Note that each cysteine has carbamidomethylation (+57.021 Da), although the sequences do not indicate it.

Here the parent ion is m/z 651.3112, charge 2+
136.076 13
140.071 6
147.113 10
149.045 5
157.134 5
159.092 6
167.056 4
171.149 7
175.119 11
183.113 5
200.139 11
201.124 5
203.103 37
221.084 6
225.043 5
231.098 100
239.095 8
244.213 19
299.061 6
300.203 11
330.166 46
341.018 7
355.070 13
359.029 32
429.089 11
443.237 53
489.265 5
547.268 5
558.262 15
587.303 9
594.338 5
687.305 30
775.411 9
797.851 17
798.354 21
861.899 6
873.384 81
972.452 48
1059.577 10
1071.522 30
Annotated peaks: {"imm(W)": 159.092, "y1": 175.119, "a2": 203.103, "b2": 231.098, "b3": 330.166, "y4": 443.237, "y5": 558.262, "y6": 687.305, "y7": 873.384, "y8": 972.452, "y9": 1071.522}
Possible identities: {"TEVVWEDGPNR": "confident, 99%"}
Chemical formula: C56H84N16O20
Calculated mass: 1300.6048 Da
Mass error: +2.4 ppm
From protein: 4-alpha-glucanotransferase (EHI_084680, C4M1J9)
Organism: Entamoeba histolytica
Measured neutral mass: 1300.608 Da
Stretches of unproven order: T1-E2, G8-N10

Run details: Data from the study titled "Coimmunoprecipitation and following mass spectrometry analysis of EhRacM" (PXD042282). The biological material was derived from Entamoeba histolytica HM-1:IMSS. Recorded for this sample: strain: HM-1:IMSS; material: trophozoites; genotype: HA-EhRacM overexpression; treatment: DSP crosslinking; medium: BIS medium; extract: anti-HA co-immunoprecipitation eluate. Proteins were proteolysed with trypsin. The experiment used Orbitrap Fusion Lumos as its mass spectrometer.